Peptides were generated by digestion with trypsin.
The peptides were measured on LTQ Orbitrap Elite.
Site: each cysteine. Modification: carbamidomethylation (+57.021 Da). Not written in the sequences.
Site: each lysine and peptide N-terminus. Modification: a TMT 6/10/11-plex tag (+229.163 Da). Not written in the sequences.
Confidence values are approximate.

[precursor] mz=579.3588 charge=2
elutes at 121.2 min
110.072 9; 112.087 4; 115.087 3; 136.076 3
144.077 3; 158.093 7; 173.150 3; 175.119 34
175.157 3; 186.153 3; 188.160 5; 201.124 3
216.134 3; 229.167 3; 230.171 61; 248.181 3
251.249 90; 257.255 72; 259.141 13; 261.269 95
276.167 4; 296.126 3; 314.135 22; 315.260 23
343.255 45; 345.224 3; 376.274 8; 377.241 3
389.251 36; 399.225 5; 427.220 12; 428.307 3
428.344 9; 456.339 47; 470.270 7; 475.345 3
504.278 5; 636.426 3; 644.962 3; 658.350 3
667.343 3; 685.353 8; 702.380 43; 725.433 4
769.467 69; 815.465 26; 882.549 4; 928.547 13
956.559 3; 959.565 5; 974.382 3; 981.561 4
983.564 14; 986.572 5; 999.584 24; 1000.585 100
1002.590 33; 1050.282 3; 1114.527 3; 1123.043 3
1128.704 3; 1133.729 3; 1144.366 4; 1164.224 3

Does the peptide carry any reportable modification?
Modifications to report: none.

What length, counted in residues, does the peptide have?
It has 8 residues.

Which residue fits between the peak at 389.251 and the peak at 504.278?
The observed gap, 115.027, agrees with the residue mass of aspartate (D), 115.027.

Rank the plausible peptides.
LLPTDITR (99%)

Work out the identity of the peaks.
immonium R-NH3 112.087, y1-NH3 158.093, y1 175.119, tag ion 230.171, y2-NH3 259.141, y2 276.167, int. PTD-H2O 296.126, int. PTD 314.135, a1 315.260, b1 343.255, y3 389.251, int. LPTD 427.220, a2 428.344, b2 456.339, y4 504.278, b4-H2O 636.426, y6-NH3 685.353, y6 702.380, b5 769.467, y7 815.465, b6 882.549

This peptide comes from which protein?
Lipase maturation factor (MGAL_10B069507, A0A8B6HSL3), residues 180 to 187.

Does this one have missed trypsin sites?
Missed cleavages: none.